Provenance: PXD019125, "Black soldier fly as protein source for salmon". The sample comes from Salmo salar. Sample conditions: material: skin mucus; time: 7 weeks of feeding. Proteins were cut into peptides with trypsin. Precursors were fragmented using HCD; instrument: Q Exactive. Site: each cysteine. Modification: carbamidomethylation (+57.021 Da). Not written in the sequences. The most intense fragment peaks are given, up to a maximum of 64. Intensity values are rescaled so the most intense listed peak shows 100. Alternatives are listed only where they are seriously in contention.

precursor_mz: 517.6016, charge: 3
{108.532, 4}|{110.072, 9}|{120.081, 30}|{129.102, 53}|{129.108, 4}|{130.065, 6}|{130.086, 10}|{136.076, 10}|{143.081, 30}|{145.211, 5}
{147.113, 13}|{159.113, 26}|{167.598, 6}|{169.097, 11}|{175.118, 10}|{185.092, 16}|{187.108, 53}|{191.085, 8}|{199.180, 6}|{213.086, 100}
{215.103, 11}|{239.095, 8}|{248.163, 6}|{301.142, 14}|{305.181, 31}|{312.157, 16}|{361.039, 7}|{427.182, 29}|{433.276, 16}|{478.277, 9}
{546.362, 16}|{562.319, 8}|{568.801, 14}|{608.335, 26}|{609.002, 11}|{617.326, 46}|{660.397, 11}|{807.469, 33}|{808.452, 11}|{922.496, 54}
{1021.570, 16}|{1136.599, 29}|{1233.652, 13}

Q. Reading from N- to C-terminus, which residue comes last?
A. K = lysine.

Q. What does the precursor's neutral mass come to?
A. Using (m/z − 1.00728) × 3, the mass is 1549.783 Da.

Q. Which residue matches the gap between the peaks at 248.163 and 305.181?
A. Subtraction gives 57.018, which matches the residue mass of glycine (G) (57.021).

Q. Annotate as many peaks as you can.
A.
147.11,y1 +K
248.16,y2 +T
305.18,y3 +G
433.28,y4 +K
546.36,y5 +L
660.40,y6 +N
807.47,y7 +F
922.50,y8 +D
1021.57,y9 +V
1136.60,y10 +D
568.80,y10²⁺
1233.65,y11 +P
617.33,y11²⁺
187.11,b2 +VS
129.10,y1-H2O
130.09,y1-NH3
169.10,b2-H2O
159.11,a2
185.09,int. PD-CO
213.09,int. PD
215.10,int. DV
312.16,int. PDV
427.18,int. PDVD
120.08,imm. F

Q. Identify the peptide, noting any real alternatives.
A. VSMPDVDFNLKGTK
Confidence: 0.99

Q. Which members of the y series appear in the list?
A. y1, y2, y3, y4, y5, y6, y7, y8, y9, y10 and y11.

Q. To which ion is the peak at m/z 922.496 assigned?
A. It is y8 at m/z 922.496: the last 8 residues (DFNLKGTK), charge 1+.